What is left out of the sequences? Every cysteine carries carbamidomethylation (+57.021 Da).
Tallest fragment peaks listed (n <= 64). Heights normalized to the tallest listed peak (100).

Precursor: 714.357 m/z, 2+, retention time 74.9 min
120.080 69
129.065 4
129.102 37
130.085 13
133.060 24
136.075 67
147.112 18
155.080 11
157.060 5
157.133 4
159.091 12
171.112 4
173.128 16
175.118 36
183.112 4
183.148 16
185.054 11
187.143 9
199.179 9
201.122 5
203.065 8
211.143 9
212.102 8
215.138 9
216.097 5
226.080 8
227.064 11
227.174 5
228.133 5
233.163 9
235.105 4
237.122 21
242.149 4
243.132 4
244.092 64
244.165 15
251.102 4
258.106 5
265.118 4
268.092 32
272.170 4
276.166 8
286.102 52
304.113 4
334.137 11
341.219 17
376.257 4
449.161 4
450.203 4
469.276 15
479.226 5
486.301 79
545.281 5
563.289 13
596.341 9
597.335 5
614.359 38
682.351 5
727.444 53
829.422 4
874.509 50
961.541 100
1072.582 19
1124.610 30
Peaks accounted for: y_1 (175.118), y_2 (276.166), y_4 (486.301), y_5 (614.359), y_6 (727.444), y_7 (874.509), y_8 (961.541), y_9 (1124.610), b_2 (203.065), b_3 (304.113), y_4-NH3 (469.276), y_5-NH3 (597.335), b_2-H2O (185.054), b_3-H2O (286.102), b_4-H2O (449.161), internal-PL-CO (183.148), internal-LT-CO (187.143), internal-PL (211.143), internal-LT (215.138), internal-SF (235.105), internal-TY-CO (237.122), internal-LQ (242.149), internal-YS (251.102), internal-TY (265.118), imm F (120.080), imm Y (136.075)
Top candidate: DSTYSFLQPLTR, 99%
PTMs: none
Molecular formula: C64H98N16O21
Matched intensity: 62%
Bonds covered: 9 of 11
Source protein: Zinc finger protein 318 (Znf318, Q99PP2)
Residues whose order the peaks leave open: D1-S2, P9-L10

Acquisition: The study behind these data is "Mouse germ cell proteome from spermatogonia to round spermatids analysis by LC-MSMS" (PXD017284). organism=Mus musculus. Recorded for this sample: material: male germ cells; fraction: fraction 4. Digested with trypsin. Tandem mass spectra were obtained on Q Exactive HF by means of HCD fragmentation.